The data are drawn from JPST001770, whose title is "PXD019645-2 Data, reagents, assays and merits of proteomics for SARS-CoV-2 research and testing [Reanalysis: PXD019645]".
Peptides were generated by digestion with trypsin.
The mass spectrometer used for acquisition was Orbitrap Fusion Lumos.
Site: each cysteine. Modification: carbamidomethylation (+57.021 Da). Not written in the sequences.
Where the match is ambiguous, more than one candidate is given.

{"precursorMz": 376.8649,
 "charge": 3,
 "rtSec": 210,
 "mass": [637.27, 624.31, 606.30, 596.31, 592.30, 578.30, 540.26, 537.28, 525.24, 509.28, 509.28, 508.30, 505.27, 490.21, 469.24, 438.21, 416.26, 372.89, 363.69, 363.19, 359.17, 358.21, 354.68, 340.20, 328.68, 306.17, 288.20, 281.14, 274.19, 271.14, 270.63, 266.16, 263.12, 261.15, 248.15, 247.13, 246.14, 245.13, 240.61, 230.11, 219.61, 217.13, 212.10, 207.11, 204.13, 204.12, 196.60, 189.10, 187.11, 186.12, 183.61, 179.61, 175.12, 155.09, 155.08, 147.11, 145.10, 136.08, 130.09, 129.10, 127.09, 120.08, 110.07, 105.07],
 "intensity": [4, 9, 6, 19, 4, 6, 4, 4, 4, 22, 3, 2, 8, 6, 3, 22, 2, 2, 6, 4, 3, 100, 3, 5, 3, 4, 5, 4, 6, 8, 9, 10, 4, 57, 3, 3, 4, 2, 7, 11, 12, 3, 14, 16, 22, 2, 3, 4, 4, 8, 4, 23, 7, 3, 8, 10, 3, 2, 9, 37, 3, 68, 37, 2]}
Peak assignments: 147.11 [y1+], 204.13 [y2+], 261.15 [y3+], 358.21 [y4+], 179.61 [y4++], 505.27 [y5+], 592.30 [y6+], 266.16 [b2+], 438.21 [b4+], 219.61 [b4++], 537.28 [b5+], 624.31 [b6+], 129.10 [y1-H2O+], 130.09 [y1-NH3+], 186.12 [y2-H2O+], 187.11 [y2-NH3+], 340.20 [y4-H2O+], 248.15 [b2-H2O+], 606.30 [b6-H2O+], 509.28 [a5+], 596.31 [a6+], 127.09 [int. PG-CO], 155.08 [int. PG], 212.10 [int. PGG], 110.07 [imm(H)], 120.08 [imm(F)]
Best candidate: HKGDVSFPGGK (prob. 99%)
Calculated monoisotopic mass: 1127.5724 Da
Mass error: +0.5 ppm
Share of listed intensity explained: 76%
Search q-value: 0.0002
Observed mass: 1127.573 Da